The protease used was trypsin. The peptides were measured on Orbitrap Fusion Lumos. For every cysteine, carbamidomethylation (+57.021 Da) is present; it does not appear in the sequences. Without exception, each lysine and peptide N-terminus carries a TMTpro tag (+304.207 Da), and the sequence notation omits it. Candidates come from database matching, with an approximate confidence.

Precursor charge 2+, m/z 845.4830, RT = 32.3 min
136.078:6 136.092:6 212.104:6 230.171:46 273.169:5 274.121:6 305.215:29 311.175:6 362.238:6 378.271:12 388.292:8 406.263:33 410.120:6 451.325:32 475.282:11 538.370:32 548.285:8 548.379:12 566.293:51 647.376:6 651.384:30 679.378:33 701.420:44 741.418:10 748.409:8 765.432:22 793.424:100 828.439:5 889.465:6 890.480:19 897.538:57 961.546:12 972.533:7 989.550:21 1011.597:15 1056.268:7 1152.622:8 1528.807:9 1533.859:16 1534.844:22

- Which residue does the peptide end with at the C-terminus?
  The residue is lysine (K).

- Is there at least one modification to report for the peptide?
  None.

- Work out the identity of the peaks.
  y1 +K (451.33), y3 +YS (701.42), y5 +PV (897.54), y6 +N (1011.60), b1 +T (406.26), b2 +C (566.29), b3 +I (679.38), b4 +N (793.42), b5 +P (890.48), b6 +V (989.55), b7 +Y (1152.62), b2-H2O (548.29), b6-NH3 (972.53), a1 (378.27), a3 (651.38), a4 (765.43), a6 (961.55), int. NP (212.10), int. CI (274.12), int. NPV (311.18), immonium Y (136.08), whole tag (305.22)

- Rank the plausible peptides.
  1) TCINPVYSK | very high, 99%

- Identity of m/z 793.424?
  Ion b4 is the peak at m/z 793.424: the first 4 residues (TCIN), charge 1+.

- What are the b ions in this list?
  b1, b2, b3, b4, b5, b6 and b7.

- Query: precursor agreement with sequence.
  The theoretical m/z is 845.4781, which gives an error of +5.8 ppm.

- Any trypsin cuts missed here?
  None.